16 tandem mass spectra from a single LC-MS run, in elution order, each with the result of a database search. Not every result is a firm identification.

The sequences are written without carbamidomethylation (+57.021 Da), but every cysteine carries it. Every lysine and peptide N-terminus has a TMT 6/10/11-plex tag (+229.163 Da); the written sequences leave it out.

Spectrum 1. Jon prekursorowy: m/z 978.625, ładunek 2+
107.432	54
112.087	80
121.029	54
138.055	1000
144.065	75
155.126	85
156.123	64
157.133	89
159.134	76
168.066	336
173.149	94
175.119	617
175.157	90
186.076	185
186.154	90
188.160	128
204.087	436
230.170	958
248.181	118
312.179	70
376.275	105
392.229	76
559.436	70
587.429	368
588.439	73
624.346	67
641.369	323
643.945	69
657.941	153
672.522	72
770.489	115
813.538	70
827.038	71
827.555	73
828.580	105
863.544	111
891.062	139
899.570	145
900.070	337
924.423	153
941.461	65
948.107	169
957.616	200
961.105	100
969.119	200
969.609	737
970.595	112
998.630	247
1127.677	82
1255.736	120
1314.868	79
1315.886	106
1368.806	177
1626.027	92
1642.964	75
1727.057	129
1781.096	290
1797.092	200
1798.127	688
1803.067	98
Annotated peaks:
112.087	R-NH3 immonium
175.119	y1
230.170	cleaved tag
559.436	a1
587.429	b1
624.346	y5-NH3
641.369	y5
657.941	b5²⁺
672.522	a2
770.489	b7²⁺
827.038	b8²⁺
828.580	b3
891.062	b9²⁺
957.616	b4
969.119	precursor-H2O²⁺
969.609	precursor-NH3²⁺
998.630	y6
1127.677	y7
1255.736	y8
1314.868	b5
1368.806	y9
1781.096	b9
Sequence: KLQEKPQIQR selected as M+1
Confidence: 0.99
Modifications: only the fixed ones
Measured neutral mass: 1955.235 Da (M+1 peak)

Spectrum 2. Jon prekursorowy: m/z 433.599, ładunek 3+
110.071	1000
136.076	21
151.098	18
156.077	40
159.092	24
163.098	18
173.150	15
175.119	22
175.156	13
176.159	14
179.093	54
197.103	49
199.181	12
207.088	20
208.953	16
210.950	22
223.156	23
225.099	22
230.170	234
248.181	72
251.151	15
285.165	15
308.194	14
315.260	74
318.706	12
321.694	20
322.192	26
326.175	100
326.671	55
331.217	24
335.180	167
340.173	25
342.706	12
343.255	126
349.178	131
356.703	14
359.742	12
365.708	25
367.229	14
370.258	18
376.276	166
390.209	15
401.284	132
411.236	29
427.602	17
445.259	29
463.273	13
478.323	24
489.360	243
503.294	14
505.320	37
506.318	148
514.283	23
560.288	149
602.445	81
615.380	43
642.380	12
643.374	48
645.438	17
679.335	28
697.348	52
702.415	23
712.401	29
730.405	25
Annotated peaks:
110.071	H immonium
223.156	internal HI-CO
230.170	cleaved tag
251.151	internal HI
331.217	b1
340.173	b4-H2O²⁺
349.178	b4²⁺
370.258	y4²⁺
376.276	y1
445.259	b2
489.360	y2
560.288	b3
602.445	y3
679.335	b4-H2O
697.348	b4
Sequence: TNN[Deamidated]HILK
Confidence: 0.95
Lower-ranked matches: TN[Deamidated]NHILK 0.05
The peaks do not settle the modification site.
Modifications: deamidation on N3
From protein: Serpin family D member 1 (SERPIND1, A0A8I3PPY1)
Protein's organism: Canis lupus
Measured neutral mass: 1297.775 Da

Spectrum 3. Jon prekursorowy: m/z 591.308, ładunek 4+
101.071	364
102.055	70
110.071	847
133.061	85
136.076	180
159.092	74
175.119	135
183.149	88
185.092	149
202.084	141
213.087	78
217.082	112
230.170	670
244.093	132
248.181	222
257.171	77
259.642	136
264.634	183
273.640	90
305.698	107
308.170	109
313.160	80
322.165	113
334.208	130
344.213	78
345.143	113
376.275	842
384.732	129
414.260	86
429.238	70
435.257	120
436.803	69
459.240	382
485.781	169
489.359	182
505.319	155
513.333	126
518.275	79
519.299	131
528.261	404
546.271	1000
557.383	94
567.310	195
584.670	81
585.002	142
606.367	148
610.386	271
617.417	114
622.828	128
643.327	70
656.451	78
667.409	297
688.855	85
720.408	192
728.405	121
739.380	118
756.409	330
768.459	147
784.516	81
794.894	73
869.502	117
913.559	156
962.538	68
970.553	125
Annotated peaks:
101.071	Q immonium
110.071	H immonium
136.076	Y immonium
185.092	internal SP
217.082	internal TD
230.170	cleaved tag
244.093	internal DQ
257.171	y2²⁺
305.698	y3²⁺
334.208	y4²⁺
344.213	b1
345.143	internal QTD
376.275	y1
384.732	y5²⁺
435.257	y6²⁺
459.240	b2
485.781	y7²⁺
513.333	y2
518.275	a3
528.261	b3-H2O
546.271	b3
567.310	y8²⁺
610.386	y3
622.828	y9-NH3²⁺
643.327	b4
667.409	y4
688.855	y10²⁺
739.380	y11²⁺
756.409	b5
768.459	y5
794.894	y12-NH3²⁺
869.502	y6
970.553	y7
Sequence: NDSPIQTDQYTTTGPHK selected as M+1
Confidence: 0.99
Modifications: only the fixed ones
Measured neutral mass: 2361.203 Da (M+1 peak)

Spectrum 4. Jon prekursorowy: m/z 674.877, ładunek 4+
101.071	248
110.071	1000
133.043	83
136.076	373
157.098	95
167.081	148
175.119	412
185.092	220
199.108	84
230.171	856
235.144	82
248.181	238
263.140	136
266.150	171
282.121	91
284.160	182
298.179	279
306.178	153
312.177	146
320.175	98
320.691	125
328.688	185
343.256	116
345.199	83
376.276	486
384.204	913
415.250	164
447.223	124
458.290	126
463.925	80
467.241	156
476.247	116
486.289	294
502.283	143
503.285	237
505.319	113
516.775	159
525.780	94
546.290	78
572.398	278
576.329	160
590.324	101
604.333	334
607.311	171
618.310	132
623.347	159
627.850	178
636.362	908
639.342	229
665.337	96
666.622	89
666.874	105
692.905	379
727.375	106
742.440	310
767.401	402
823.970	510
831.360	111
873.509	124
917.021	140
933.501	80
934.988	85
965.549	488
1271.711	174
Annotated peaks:
101.071	Q immonium
110.071	H immonium
136.076	Y immonium
157.098	internal PS-CO
167.081	internal PS-H2O
185.092	internal PS
230.171	cleaved tag
235.144	internal VY-CO
263.140	internal VY
266.150	internal PSV-H2O
282.121	internal H[Oxidation]Q
284.160	internal PSV
320.175	b4²⁺
376.276	y1
384.204	b5²⁺
415.250	b2
447.223	internal PSVY
458.290	a3
467.241	b7-H2O²⁺
476.247	b7²⁺
486.289	b3
516.775	b8-H2O²⁺
525.780	b8²⁺
546.290	internal PSVYV
607.311	b9²⁺
627.850	y9-NH3²⁺
636.362	y9²⁺
639.342	b4
692.905	y10²⁺
742.440	y11²⁺
767.401	b5
823.970	y12²⁺
873.509	y13²⁺
917.021	y14²⁺
965.549	y15²⁺
1271.711	y9
Sequence: GQAH[Oxidation]QPSVYVLPPSREELSK
Confidence: 0.70
Lower-ranked matches: another sequence or form 0.30
Measured neutral mass: 2695.479 Da

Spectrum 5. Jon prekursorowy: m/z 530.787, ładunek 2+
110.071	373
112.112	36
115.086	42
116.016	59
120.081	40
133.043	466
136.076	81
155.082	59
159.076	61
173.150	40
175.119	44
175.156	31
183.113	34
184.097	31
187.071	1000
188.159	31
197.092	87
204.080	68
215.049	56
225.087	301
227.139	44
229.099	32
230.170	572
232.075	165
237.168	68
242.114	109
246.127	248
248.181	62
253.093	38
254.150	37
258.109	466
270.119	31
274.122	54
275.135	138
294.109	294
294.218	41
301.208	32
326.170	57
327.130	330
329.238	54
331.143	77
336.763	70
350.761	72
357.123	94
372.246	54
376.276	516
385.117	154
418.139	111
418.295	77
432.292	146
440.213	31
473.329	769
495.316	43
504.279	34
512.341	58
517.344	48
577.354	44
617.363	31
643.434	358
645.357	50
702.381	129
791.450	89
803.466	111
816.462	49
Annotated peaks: no ion series assigned
Sequence: unknown
Measured neutral mass: 1059.559 Da

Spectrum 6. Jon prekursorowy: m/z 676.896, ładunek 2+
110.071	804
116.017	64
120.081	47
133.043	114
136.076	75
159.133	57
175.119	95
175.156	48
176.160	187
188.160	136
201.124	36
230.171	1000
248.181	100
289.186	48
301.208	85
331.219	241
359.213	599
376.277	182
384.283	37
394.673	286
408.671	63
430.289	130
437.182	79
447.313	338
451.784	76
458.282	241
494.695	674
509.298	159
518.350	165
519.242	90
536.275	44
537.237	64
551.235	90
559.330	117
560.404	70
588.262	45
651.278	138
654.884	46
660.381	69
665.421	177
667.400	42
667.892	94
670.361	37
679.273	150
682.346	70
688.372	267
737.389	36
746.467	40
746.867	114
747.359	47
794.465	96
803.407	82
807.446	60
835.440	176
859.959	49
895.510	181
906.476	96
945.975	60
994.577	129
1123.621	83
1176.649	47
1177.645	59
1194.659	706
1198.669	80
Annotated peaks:
120.081	F immonium
230.171	cleaved tag
331.219	a1
359.213	b1
430.289	a2
447.313	y2
458.282	b2
518.350	y3
559.330	b3
660.381	a4
665.421	y4
667.892	precursor-H2O²⁺
670.361	b4-H2O
688.372	b4
794.465	y5
807.446	a5
835.440	b5
895.510	y6
906.476	b6
994.577	y7
Sequence: EVTEFAKA
Confidence: 0.99
Modifications: only the fixed ones
From protein: Albumin (ALB, P49822)
Protein's organism: Canis lupus
Measured neutral mass: 1351.777 Da
Peptide ends: one end was not made by the enzyme

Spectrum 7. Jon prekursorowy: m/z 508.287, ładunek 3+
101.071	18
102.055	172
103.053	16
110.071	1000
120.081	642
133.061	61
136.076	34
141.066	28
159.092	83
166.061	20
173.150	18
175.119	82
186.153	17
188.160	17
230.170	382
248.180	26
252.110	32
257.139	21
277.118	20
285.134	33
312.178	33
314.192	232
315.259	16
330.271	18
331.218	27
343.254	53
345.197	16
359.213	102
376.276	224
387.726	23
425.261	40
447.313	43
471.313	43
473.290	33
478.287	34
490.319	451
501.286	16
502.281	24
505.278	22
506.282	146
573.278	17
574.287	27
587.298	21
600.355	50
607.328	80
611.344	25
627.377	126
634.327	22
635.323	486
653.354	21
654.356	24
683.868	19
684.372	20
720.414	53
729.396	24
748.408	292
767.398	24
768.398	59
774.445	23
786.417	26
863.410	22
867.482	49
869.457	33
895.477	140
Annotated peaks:
102.055	E immonium
110.071	H immonium
120.081	F immonium
230.170	cleaved tag
252.110	internal HN
257.139	internal FH-CO
277.118	internal FE
285.134	internal FH
314.192	y3²⁺
331.218	a1
359.213	b1
376.276	y1
387.726	y4²⁺
473.290	y2-NH3
478.287	a2
490.319	y2
502.281	precursor-NH3³⁺
506.282	b2
607.328	a3
627.377	y3
635.323	b3
720.414	a4
748.408	b4
774.445	y4
867.482	a5
895.477	b5
Sequence: EFELFHNK selected as M+1
Confidence: 0.99
Modifications: only the fixed ones
Measured neutral mass: 1521.839 Da (M+1 peak)

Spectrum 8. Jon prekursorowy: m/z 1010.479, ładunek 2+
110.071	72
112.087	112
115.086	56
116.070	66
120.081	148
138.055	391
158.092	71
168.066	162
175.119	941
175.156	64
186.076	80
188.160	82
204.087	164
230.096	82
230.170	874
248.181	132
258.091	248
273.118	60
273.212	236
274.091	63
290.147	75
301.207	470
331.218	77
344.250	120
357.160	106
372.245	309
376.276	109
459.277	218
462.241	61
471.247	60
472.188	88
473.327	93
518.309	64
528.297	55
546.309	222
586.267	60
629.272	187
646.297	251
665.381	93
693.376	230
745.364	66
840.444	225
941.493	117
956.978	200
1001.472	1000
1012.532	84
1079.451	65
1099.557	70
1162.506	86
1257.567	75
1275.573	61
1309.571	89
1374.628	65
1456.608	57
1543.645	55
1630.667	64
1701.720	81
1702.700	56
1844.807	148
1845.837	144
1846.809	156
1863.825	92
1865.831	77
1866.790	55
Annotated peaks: no ion series assigned
Sequence: none found
Measured neutral mass: 2018.943 Da

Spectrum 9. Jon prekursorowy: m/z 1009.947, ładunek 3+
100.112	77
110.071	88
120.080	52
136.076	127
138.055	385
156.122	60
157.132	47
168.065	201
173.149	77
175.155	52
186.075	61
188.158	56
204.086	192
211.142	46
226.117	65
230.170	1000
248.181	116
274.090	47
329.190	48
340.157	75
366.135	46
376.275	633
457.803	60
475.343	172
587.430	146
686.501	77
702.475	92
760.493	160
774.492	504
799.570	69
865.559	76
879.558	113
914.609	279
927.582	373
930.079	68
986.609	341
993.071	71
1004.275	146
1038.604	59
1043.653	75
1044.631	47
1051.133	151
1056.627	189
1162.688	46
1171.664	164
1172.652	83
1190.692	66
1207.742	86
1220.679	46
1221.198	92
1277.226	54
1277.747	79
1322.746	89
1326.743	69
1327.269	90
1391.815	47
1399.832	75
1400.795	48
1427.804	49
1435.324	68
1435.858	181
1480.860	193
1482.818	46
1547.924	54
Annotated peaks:
120.080	F immonium
211.142	internal PL
226.117	internal PQ
230.170	cleaved tag
376.275	y1
457.803	b4²⁺
475.343	y2
587.430	b1
686.501	b2
702.475	y4
774.492	b7²⁺
799.570	b3
879.558	b9²⁺
914.609	b4
927.582	y6
986.609	b11²⁺
1004.275	precursor-NH3³⁺
1038.604	y7-H2O
1043.653	b5
1051.133	b12²⁺
1056.627	y7
1162.688	y16-H2O²⁺
1171.664	y8
1221.198	y17²⁺
1480.860	y11
Sequence: KVLDEFKPLVDEPQNLVK
Confidence: 0.99
Modifications: only the fixed ones
From protein: Albumin (ALB, P49822)
Protein's organism: Canis lupus
Measured neutral mass: 3026.819 Da
Peptide ends: one end was not made by the enzyme

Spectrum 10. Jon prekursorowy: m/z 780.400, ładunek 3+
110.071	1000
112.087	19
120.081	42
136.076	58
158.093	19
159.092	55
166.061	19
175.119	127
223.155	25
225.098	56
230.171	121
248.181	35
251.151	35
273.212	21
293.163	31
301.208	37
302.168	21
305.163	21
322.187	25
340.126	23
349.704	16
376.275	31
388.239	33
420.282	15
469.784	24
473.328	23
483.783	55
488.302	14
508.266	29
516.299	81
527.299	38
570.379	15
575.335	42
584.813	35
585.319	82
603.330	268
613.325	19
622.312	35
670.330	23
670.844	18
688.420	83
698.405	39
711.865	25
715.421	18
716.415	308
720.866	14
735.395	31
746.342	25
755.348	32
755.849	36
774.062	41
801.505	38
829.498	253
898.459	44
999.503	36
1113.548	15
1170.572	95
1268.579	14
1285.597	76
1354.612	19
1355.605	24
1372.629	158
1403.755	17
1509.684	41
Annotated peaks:
110.071	H immonium
112.087	R-NH3 immonium
120.081	F immonium
136.076	Y immonium
158.093	y1-NH3
159.092	W immonium
175.119	y1
223.155	internal LH-CO
225.098	internal HS
230.171	cleaved tag
251.151	internal LH
273.212	a1
301.208	b1
305.163	y2-NH3
322.187	y2
340.126	internal HSN[Deamidated]
388.239	b2
483.783	b7²⁺
488.302	a3
508.266	y3
516.299	b3
527.299	b8²⁺
575.335	a4
584.813	b9²⁺
585.319	b4-H2O
603.330	b4
613.325	b10²⁺
622.312	y4
688.420	a5
698.405	b5-H2O
711.865	b12-H2O²⁺
716.415	b5
720.866	b12²⁺
735.395	y5
746.342	y12-H2O²⁺
755.348	y12²⁺
755.849	y12²⁺ iso1
774.062	precursor-H2O³⁺
801.505	a6
829.498	b6
898.459	y6
999.503	y7
1113.548	y8
1170.572	y9
1268.579	y10-NH3
1285.597	y10
1354.612	y11-H2O
1355.605	y11-NH3
1372.629	y11
1509.684	y12
Sequence: ASQSLLHSN[Deamidated]GNTYLNWFR selected as M+1
Confidence: 0.60
Lower-ranked matches: ASQSLLHSDGNTYLNWFR selected as M+1 0.30
Measured neutral mass: 2338.178 Da (M+1 peak)

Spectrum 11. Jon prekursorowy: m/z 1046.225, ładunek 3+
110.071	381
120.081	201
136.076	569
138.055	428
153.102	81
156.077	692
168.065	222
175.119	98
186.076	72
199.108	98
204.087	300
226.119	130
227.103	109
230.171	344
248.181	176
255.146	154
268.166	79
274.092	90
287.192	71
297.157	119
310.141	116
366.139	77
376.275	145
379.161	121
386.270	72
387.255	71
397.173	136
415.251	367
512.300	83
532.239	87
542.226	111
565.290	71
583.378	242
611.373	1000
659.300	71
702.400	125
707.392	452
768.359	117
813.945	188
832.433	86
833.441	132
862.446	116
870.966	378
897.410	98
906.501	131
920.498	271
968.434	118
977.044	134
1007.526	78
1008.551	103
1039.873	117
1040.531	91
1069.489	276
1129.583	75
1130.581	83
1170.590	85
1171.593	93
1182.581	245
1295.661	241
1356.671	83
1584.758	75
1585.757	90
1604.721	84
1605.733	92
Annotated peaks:
120.081	F immonium
136.076	Y immonium
175.119	y1
230.171	cleaved tag
386.270	b1
707.392	b11²⁺
768.359	y6
813.945	b13²⁺
862.446	b14-NH3²⁺
870.966	b14²⁺
897.410	y7
920.498	b15²⁺
968.434	y8
977.044	b16²⁺
1039.873	precursor-NH3³⁺
1069.489	y9
1182.581	y10
1295.661	y11
Sequence: RLPSPSLFGNDVNNVLLTAEYQTSNR selected as M+2
Confidence: 0.90
Modifications: only the fixed ones
Measured neutral mass: 3135.653 Da (M+2 peak)

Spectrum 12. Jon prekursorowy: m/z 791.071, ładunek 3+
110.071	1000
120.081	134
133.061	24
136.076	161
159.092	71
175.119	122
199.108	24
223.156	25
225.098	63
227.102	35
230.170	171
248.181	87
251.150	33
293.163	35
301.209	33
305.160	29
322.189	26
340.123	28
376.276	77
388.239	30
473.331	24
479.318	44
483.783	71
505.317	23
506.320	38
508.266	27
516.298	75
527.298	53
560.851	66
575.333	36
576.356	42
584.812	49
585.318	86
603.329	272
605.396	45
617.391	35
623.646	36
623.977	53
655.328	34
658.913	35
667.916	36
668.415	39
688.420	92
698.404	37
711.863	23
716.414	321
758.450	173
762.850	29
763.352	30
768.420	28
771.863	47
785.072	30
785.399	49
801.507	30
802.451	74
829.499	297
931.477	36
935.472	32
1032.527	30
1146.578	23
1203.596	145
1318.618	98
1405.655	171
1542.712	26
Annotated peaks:
110.071	H immonium
120.081	F immonium
136.076	Y immonium
159.092	W immonium
175.119	y1
223.156	internal LH-CO
225.098	internal HS
230.170	cleaved tag
251.150	internal LH
301.209	b1
305.160	y2-NH3
322.189	y2
340.123	internal HSN[Deamidated]
388.239	b2
483.783	b7²⁺
508.266	y3
516.298	b3
527.298	b8²⁺
575.333	a4
584.812	b9²⁺
585.318	b4-H2O
603.329	b4
688.420	a5
698.404	b5-H2O
711.863	b12-H2O²⁺
716.414	b5
762.850	y12-H2O²⁺
763.352	y12-NH3²⁺
768.420	y5
771.863	y12²⁺
785.072	precursor-H2O³⁺
785.399	precursor-NH3³⁺
801.507	a6
829.499	b6
931.477	y6
1032.527	y7
1146.578	y8
1203.596	y9
1318.618	y10
1405.655	y11
1542.712	y12
Sequence: ASQSLLHSN[Deamidated]GNTYLFWFR
Confidence: 0.99
Modifications: deamidation on N9
Measured neutral mass: 2370.191 Da

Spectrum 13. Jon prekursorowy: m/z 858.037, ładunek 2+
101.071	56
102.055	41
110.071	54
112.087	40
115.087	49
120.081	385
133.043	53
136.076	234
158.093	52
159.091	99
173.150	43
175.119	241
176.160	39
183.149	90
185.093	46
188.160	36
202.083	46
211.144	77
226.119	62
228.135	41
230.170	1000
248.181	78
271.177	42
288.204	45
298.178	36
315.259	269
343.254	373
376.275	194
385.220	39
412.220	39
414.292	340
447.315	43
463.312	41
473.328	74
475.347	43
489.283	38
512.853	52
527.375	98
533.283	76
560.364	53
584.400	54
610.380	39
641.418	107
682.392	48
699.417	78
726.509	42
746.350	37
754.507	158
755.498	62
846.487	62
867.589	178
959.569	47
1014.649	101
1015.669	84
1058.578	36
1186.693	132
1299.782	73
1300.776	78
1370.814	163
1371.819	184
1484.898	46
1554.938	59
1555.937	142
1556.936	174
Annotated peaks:
112.087	R-NH3 immonium
120.081	F immonium
158.093	y1-NH3
175.119	y1
183.149	internal PI-CO
202.083	internal SN
211.144	internal PI
228.135	internal NL
230.170	cleaved tag
271.177	y2-NH3
288.204	y2
298.178	internal PIS
315.259	a1
343.254	b1
385.220	y3-NH3
412.220	internal PISN
414.292	b2
489.283	y4
527.375	b3
584.400	b4
641.418	b5
682.392	y6-NH3
699.417	y6
726.509	a6
754.507	b6
846.487	y7
867.589	b7
959.569	y8
1014.649	b8
1186.693	y11
1299.782	y12
1300.776	y12 iso1
1370.814	y13
1371.819	y13 iso1
Sequence: IALGGLLFPISNLR selected as M+2
Confidence: 0.99
Modifications: only the fixed ones
From protein: Sex hormone-binding globulin (SHBG, A0A8C0Q7C5)
Protein's organism: Canis lupus
Measured neutral mass: 1714.059 Da (M+2 peak)

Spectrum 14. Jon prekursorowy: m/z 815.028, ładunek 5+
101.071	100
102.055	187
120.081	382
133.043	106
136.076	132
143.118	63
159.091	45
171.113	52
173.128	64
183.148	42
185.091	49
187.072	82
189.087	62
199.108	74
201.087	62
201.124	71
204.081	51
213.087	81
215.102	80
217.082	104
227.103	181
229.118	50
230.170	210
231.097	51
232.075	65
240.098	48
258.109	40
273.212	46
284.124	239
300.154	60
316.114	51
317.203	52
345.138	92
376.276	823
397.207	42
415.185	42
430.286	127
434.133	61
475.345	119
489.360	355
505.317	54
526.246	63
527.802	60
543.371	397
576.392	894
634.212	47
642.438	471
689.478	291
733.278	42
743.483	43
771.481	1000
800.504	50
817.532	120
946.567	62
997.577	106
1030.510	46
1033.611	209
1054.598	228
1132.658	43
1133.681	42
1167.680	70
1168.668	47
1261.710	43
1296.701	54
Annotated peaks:
101.071	Q immonium
102.055	E immonium
120.081	F immonium
133.043	C(cam) immonium
143.118	internal GL-CO
171.113	internal GL
173.128	internal SL-CO
187.072	internal EG
189.087	internal SE-CO
199.108	internal EP-CO
201.087	internal AE
201.124	internal SL
204.081	internal CA-CO
213.087	internal ET-H2O
217.082	internal SE
227.103	internal EP
229.118	internal VE
230.170	cleaved tag
231.097	internal ET
232.075	internal CA
240.098	internal EQ-H2O
258.109	internal EQ
284.124	internal PEG
300.154	internal EGL
316.114	internal DAE
317.203	b1
345.138	internal SEQ
376.276	y1
397.207	internal PEGL
415.185	internal DAEV
430.286	b2
434.133	internal CASD
489.360	y2
543.371	b3
576.392	y3
642.438	b4
689.478	y4
743.483	a5
771.481	b5
800.504	y5-NH3
817.532	y5
997.577	b7
1033.611	y7
1054.598	b8
1167.680	b9
1261.710	y9
Sequence: SLLVEPEGLETETTFNSLLCASDAEVSEQLSLK selected as M+3
Confidence: 0.95
Modifications: only the fixed ones
From protein: Alpha-2-macroglobulin (A2M, A0A8C0PDB0)
Protein's organism: Canis lupus
Measured neutral mass: 4070.104 Da (M+3 peak)

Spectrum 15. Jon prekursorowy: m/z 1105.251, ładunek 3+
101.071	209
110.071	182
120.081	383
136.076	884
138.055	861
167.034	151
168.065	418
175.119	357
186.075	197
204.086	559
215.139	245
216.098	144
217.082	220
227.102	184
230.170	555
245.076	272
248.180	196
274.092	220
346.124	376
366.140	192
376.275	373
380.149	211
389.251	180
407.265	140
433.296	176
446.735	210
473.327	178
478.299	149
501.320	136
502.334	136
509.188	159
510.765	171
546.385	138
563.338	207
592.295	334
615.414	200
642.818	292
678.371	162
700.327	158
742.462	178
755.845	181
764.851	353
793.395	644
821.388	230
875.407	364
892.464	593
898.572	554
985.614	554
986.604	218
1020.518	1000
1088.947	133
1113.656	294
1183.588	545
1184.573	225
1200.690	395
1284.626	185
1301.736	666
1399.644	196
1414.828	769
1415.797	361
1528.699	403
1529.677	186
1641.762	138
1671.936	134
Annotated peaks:
101.071	Q immonium
136.076	Y immonium
175.119	y1
215.139	internal LT
216.098	internal SQ
217.082	internal TD
230.170	cleaved tag
245.076	internal DE
346.124	internal TDE
389.251	y3
502.334	y4
509.188	internal YTDE
563.338	b3
615.414	y5
678.371	b4
793.395	b5
892.464	b6
898.572	y8
985.614	y9
1020.518	b7
1113.656	y10
1183.588	b8
1200.690	y11
1284.626	b9
1301.736	y12
1399.644	b10
1414.828	y13
1528.699	b11
1641.762	b12
1671.936	y16
Sequence: YAVDDVQYTDEIASVLTSQSPSVLLTLR selected as M+1
Confidence: 0.99
Modifications: only the fixed ones
Measured neutral mass: 3312.731 Da (M+1 peak)

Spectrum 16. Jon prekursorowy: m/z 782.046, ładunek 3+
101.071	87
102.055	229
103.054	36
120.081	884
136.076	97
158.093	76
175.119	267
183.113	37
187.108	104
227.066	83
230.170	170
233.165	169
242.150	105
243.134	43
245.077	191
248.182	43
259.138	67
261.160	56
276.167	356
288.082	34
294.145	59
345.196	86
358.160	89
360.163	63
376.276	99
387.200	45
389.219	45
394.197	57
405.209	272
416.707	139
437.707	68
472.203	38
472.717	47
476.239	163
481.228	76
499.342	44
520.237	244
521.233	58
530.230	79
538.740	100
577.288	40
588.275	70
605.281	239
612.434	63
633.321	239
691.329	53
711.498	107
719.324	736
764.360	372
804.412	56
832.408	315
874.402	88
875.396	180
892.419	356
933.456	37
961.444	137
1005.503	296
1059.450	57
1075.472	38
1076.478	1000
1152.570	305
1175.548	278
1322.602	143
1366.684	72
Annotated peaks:
101.071	Q immonium
102.055	E immonium
120.081	F immonium
158.093	y1-NH3
175.119	y1
227.066	internal ED-H2O
230.170	cleaved tag
233.165	internal FI-CO
242.150	internal IQ
243.134	internal LE
245.077	internal ED
259.138	y2-NH3
261.160	internal FI
276.167	y2
345.196	b1
358.160	internal LED
387.200	y3-H2O
389.219	internal FIQ
405.209	y3
472.203	internal NLED
476.239	b2
520.237	y4
577.288	a3
605.281	b3
633.321	y5
691.329	a4
719.324	b4
804.412	a5
832.408	b5
933.456	a6
961.444	b6
1059.450	b7-NH3
1076.478	b7
1175.548	b8
Sequence: DMENLEDVFIQM[Oxidation]LDETR selected as M+1
Confidence: 0.90
Modifications: oxidation on M12
From protein: Complement factor B (CFB, A0A8C0RS56)
Protein's organism: Canis lupus
Measured neutral mass: 2343.116 Da (M+1 peak)

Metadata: Taxonomy: Canis lupus. Conditions of this sample: material: serum. The digesting enzyme was trypsin. Spectrometer: Q Exactive.